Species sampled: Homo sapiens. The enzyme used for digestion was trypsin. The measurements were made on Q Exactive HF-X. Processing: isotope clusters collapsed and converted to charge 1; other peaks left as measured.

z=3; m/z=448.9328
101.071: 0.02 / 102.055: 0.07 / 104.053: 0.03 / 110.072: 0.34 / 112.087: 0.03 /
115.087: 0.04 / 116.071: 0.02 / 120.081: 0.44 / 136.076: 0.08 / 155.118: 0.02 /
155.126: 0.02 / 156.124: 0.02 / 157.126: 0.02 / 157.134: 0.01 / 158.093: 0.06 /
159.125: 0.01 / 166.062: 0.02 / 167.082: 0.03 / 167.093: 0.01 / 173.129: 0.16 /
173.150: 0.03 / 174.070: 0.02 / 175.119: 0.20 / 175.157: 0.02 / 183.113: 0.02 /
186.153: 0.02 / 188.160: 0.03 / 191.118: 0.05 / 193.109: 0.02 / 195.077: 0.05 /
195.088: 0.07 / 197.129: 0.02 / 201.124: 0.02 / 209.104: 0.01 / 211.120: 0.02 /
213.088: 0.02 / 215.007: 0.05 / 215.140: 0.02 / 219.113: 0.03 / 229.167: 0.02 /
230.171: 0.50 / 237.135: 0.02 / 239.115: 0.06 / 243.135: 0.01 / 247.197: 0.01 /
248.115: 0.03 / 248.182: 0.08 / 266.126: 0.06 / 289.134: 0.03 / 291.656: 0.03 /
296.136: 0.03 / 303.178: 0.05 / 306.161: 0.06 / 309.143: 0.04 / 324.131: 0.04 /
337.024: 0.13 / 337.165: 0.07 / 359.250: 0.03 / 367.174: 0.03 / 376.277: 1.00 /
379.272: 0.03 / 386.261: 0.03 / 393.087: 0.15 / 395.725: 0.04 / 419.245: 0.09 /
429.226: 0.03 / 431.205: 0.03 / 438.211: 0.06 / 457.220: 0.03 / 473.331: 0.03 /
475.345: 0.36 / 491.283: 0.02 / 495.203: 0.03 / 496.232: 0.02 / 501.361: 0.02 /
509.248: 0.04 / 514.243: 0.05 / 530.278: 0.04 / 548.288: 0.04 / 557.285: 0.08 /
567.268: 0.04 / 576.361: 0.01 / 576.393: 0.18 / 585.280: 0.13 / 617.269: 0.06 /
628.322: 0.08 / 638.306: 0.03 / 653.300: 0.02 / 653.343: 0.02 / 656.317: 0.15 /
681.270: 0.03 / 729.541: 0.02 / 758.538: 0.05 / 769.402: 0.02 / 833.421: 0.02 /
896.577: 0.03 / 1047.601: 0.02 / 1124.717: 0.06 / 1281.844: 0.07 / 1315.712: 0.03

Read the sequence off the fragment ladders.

With m/z 448.9328 and charge 3+, the precursor has a neutral mass of 1343.777 Da.

The y series goes from the C-terminus, and its starting value is water plus a proton (19.018):
y1 376.277: +357.259 = K(+229.16)
y2 475.345: +99.068 = V
y3 576.393: +101.048 = T
From the last y ion up to MH+: 768.39 = a stretch that the mass alone does not identify

In the b series, reading runs from the N-terminus and begins at a proton (1.007):
b2 219.113: +218.106 = tentatively A + F, order unknown
b4 457.220: +238.107 = tentatively H + T, order unknown
b5 514.243: +57.023 = G
b6 585.280: +71.037 = A
b7 656.317: +71.037 = A
b8 769.402: +113.085 = L/I
Delta mass, final b ion to full peptide (MH+ minus water): 557.37 = a stretch that the mass alone does not identify

Sequence with mass gaps: <218.106><238.107>GAALTVK[TMT6plex]. Each L may be isoleucine.

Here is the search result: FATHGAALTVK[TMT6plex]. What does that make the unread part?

FA accounts for the 218.106 gap (calc. 218.106).
TH accounts for the 238.107 gap (calc. 238.107).
The peptide's calculated mass is 1343.776 Da.

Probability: 0.99
Peak annotations:
* 110.072 = Imm-H
* 120.081 = Imm-F
* 167.093 = internal HG-CO
* 173.129 = internal TV-CO
* 183.113 = internal TV-H2O
* 191.118 = a2
* 195.088 = internal HG
* 197.129 = internal LT-H2O
* 201.124 = internal TV
* 211.120 = internal TH-CO
* 215.140 = internal LT
* 219.113 = b2
* 230.171 = intact tag
* 239.115 = internal TH
* 266.126 = internal HGA
* 296.136 = internal THG
* 337.165 = internal HGAA
* 359.250 = y1-NH3
* 367.174 = internal ATHG
* 376.277 = y1
* 429.226 = a4
* 457.220 = b4
* 475.345 = y2
* 496.232 = b5-H2O
* 514.243 = b5
* 557.285 = a6
* 567.268 = b6-H2O
* 576.393 = y3
* 585.280 = b6
* 628.322 = a7
* 638.306 = b7-H2O
* 656.317 = b7
* 769.402 = b8